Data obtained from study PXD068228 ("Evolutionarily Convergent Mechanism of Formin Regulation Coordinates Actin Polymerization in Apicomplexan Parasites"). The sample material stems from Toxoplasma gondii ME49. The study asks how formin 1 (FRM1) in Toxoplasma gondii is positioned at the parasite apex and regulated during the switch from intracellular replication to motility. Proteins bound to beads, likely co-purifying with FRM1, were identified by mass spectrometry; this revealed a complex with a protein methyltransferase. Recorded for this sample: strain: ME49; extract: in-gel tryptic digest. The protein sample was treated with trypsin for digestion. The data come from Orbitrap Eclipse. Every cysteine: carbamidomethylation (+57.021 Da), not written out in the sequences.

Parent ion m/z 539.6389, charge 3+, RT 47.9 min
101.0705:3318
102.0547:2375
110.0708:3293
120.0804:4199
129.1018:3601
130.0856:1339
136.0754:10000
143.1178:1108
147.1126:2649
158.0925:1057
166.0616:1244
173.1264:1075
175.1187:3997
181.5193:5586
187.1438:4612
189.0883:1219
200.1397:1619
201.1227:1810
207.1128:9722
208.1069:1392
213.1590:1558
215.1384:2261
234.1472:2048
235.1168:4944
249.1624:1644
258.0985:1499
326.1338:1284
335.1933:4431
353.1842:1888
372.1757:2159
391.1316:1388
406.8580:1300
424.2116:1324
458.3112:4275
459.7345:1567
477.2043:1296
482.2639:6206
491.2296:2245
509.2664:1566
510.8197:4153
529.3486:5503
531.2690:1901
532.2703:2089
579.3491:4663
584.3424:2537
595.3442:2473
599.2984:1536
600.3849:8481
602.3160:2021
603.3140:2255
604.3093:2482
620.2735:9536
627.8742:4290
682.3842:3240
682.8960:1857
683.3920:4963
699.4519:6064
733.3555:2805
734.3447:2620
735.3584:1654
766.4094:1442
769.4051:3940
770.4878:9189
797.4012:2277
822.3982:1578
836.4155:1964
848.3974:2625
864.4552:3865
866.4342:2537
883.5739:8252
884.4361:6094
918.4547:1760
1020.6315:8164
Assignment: AYQPHHLAVAAGLLR, probability 0.99
Modified residues: none
Molecular formula: C74H117N23O18
Mass error: +0.1 ppm
Backbone bonds with an ion: 10 of 14
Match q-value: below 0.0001
Protein: Transmembrane protein (TGME49_258462, S8F3Y2)
Location: 110-124
Taxon: Toxoplasma gondii
Precursor neutral mass: 1615.895 Da
Residues whose order the peaks leave open: A1-Q3, G12-L14
Explained peaks:
| m/z | ion |
|---|---|
| 136.0754 | imm. Y |
| 207.1128 | a2 |
| 770.4878 | y8 |
| 600.3849 | y6 |
| 883.5739 | y9 |
| 1020.6315 | y10 |
| 699.4519 | y7 |
| 529.3486 | y5 |
| 683.3920 | y13-17^2 |
| 235.1168 | internal PH |
| 579.3491 | y11^2 |
| 627.8742 | y12^2 |
| 458.3112 | y4 |
| 510.8197 | y10^2 |
| 175.1187 | y1 |
| 101.0705 | imm. Q |
| 110.0708 | imm. H |
| 734.3447 | b6 |
| 372.1757 | internal PHH |
| 918.4547 | b8 |
| 459.7345 | b8^2 |
| 509.2664 | b9^2 |
| 424.2116 | b7^2 |
| 158.0925 | y1-17 |
Likely co-fragmented peptide: KTTCEIDSSLFTSK, charge 3, m/z 539.60; its peaks: y1 147.1126, y2 234.1472, y3 335.1933, y4 482.2639, b4 491.2296, y5 595.3442, b5 620.2735, b6 733.3555, y7 769.4051, y8 884.4361